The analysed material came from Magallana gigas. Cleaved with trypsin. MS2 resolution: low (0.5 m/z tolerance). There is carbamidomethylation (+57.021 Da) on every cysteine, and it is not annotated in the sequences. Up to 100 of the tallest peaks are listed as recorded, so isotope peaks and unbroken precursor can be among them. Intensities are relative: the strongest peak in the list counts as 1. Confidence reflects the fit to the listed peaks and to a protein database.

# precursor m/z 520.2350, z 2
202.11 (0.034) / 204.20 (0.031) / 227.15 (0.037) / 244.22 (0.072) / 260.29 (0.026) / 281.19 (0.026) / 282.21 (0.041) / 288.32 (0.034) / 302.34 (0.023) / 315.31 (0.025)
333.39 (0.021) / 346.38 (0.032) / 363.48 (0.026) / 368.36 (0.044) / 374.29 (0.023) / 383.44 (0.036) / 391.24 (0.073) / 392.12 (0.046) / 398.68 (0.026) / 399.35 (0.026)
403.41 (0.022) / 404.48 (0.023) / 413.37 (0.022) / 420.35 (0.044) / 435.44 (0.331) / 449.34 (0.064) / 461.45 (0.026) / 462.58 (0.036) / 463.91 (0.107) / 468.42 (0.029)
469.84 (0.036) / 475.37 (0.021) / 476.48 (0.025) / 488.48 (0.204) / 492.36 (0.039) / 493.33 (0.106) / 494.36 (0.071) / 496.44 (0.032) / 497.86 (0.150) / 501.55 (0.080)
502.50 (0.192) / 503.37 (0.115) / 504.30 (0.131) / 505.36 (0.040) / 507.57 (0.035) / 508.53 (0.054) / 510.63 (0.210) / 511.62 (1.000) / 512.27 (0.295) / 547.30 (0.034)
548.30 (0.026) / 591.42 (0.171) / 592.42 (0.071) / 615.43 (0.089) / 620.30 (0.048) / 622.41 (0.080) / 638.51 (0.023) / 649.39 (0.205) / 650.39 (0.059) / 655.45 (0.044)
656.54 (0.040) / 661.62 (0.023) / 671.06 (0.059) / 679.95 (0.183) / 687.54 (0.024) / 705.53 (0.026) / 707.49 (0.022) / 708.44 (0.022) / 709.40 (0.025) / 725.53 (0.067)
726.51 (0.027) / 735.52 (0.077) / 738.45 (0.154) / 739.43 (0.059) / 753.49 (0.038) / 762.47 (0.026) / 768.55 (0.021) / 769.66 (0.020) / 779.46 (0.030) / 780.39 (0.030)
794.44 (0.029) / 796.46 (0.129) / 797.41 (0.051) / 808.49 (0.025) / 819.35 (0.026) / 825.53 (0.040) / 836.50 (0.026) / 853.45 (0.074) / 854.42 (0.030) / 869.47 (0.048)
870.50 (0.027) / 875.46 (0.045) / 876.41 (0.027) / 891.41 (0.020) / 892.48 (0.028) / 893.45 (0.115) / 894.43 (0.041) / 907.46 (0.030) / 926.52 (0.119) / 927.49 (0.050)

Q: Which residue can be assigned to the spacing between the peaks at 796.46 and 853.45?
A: The interval measures 56.99 and matches glycine (G), residue mass 57.02.

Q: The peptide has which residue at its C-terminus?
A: Lysine, K.

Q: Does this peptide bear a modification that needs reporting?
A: Negative.

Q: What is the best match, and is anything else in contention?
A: WGFGVCEGK, probability 99%

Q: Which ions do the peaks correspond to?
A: 204.20 y2, 244.22 b2, 391.24 b3, 493.33 y4, 511.62 p-H2O++, 547.30 b5, 649.39 y6, 650.39 y6 iso1, 779.46 y7-NH3, 796.46 y7, 797.41 y7 iso1, 853.45 y8, 854.42 y8 iso1, 875.46 b8-H2O, 876.41 b8-H2O iso1, 893.45 b8, 894.43 b8 iso1

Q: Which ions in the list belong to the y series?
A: y2, y4, y6, y7 and y8.

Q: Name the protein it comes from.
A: Transmembrane protein 69 (A0A8W8IYP0), residues 141 to 149.

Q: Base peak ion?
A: Ion: p-H2O++. m/z: 511.62. Corresponds to the whole peptide after loss of water.